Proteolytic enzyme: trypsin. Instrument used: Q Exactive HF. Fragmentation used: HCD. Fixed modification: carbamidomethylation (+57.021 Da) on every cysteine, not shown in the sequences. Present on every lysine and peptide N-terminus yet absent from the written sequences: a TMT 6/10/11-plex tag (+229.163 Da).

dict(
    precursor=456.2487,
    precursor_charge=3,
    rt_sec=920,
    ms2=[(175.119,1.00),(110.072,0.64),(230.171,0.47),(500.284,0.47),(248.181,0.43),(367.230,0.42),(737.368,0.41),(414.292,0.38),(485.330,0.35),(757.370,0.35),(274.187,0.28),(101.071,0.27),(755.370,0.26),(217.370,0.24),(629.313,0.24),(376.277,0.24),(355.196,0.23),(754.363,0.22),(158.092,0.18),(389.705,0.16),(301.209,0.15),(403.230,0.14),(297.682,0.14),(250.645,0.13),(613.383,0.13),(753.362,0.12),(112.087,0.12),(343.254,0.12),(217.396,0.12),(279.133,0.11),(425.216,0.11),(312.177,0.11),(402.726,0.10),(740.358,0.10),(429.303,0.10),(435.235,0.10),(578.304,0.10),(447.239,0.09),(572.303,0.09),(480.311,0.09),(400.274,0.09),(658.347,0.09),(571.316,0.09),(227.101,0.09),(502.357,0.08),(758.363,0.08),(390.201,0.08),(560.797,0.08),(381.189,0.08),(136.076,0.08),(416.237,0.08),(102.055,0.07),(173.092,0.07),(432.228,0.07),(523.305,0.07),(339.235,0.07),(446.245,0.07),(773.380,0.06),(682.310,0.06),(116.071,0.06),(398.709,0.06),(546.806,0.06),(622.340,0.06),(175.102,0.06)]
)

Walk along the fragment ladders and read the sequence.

At charge 3+, a precursor m/z of 456.2487 gives a neutral mass of 1365.724 Da.

y fragments, read from the C-terminus, starting with one water and one proton (19.018):
y1 175.119: +156.101 = R
y2 274.187: +99.068 = V
y3 403.230: +129.043 = E
y4 500.284: +97.054 = P
y5 571.316: +71.032 = A
y6 658.347: +87.031 = S
y7 773.380: +115.033 = D
Remainder from the last y ion to MH+: 593.35 = a stretch that the mass alone does not identify

b series (read from the N-terminus; start 1.007, a proton):
b1 367.230: +366.223 = H with the terminal +229.16
b2 480.311: +113.081 = L/I

Across the two ladders, b 480.311 to the complement of y 773.380: 114.05 = N

Matched to HINDSAPEVR, 1365.720 Da calc. These steps cannot tell L from I.

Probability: 99%
Fragment assignments: 175.12 y1 | 274.19 y2 | 403.23 y3 | 500.28 y4 | 250.65 y4++ | 571.32 y5 | 658.35 y6 | 773.38 y7 | 367.23 b1 | 480.31 b2 | 297.68 b3++ | 355.20 b4++ | 398.71 b5++ | 158.09 y1-NH3 | 755.37 y7-H2O | 389.71 b5-H2O++ | 390.20 b5-NH3++ | 339.24 a1 | 227.10 int PE | 102.06 E immonium | 110.07 H immonium | 112.09 R-NH3 immonium | 230.17 intact tag